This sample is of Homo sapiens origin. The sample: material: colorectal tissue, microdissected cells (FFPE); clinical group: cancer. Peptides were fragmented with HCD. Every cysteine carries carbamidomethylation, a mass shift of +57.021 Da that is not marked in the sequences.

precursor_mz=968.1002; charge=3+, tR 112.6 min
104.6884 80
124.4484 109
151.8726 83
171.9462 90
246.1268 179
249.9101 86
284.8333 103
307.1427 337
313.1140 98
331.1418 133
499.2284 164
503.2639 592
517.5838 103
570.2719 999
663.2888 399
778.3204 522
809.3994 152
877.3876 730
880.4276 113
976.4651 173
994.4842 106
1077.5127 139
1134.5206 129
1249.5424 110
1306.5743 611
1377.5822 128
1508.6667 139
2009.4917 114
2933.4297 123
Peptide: CLGPAAPAAANSSGDGGAAGDGTVVDCPVCK
How sure: confident, 99%
Theoretical neutral mass: 2901.2691 Da | Intensity explained: 84% | From protein: Transcription intermediary factor 1-beta (TRIM28, Q13263) | Protein's organism: Homo sapiens | Order taken from the database: C1-G3, P4-A5, P7-A9, S12-A19, P28-V29, C30-K31
Ions assigned:
307.1427	y2
503.2639	y4
663.2888	y5
778.3204	y6
877.3876	y7
976.4651	y8
1077.5127	y9
1134.5206	y10
1249.5424	y11
1306.5743	y12
331.1418	b3
499.2284	b5
570.2719	b6
809.3994	b9
880.4276	b10
994.4842	b11
1508.6667	b18-NH3
246.1268	a2